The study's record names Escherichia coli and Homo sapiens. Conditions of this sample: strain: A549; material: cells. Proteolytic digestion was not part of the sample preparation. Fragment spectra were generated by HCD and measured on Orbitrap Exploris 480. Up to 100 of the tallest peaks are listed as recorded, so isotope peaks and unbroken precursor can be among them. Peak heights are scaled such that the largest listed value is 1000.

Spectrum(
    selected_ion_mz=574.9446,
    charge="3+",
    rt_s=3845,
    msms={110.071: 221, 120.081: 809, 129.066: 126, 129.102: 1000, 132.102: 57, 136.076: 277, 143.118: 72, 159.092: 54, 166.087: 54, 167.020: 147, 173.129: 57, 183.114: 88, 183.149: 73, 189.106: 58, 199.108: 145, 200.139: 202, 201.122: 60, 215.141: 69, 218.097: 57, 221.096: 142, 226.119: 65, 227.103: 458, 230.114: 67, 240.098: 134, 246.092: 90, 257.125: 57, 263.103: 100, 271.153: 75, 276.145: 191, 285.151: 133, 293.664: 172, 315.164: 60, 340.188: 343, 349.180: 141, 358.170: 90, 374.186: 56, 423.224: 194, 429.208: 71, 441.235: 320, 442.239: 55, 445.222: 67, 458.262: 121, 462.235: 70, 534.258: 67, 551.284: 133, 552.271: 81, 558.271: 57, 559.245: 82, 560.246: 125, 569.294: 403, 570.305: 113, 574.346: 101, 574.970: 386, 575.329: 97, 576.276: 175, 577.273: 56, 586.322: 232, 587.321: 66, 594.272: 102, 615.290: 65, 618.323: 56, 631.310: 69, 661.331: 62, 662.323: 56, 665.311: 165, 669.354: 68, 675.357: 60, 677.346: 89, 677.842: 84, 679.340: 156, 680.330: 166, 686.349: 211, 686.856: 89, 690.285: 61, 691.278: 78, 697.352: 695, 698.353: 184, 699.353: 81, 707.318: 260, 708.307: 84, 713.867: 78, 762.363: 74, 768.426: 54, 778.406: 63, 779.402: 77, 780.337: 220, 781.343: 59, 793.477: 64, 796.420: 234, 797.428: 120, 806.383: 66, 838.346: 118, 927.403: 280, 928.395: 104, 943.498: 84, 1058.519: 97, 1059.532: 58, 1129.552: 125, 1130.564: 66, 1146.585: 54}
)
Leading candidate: PELTQQVFDAKNMMA
ID confidence: confident, 99%
Elemental formula: C74H119N19O24S2
Monoisotopic mass: 1721.8117 Da
Precursor mass error: +0.2 ppm
Cleavages seen: 11 of 14
Protein's organism: Homo sapiens
Order taken from the database: P1-E2, K11-N12, M14-A15
Marked peaks: Imm-F = 120.081, a2 = 199.108, internal AK = 200.139, internal LT = 215.141, internal NM-CO = 218.097, y2 = 221.096, b2 = 227.103, internal TQ = 230.114, internal NM = 246.092, internal QQ = 257.125, internal FD = 263.103, internal DAK = 315.164, b3 = 340.188, internal TQQ = 358.170, internal KNM = 374.186, b4-H2O = 423.224, internal DAKN = 429.208, b4 = 441.235, b4 M+1 = 442.239, internal AKNM = 445.222, internal FDAK = 462.235, b5-H2O = 551.284, b5-NH3 = 552.271, b5 = 569.294, y5 = 594.272, y6 = 665.311, a6 = 669.354, b12-H2O++ = 677.346, b12-H2O++ M+1 = 677.842, b6-H2O = 679.340, b6-NH3 = 680.330, b12++ = 686.349, b12++ M+1 = 686.856, b6 = 697.352, b6 M+1 = 698.353, b6 M+2 = 699.353, a7 = 768.426, b7-H2O = 778.406, y7 = 780.337, y7 M+1 = 781.343, b7 = 796.420, b7 M+1 = 797.428, y8 = 927.403, b9 = 1058.519, b10 = 1129.552, b10 M+1 = 1130.564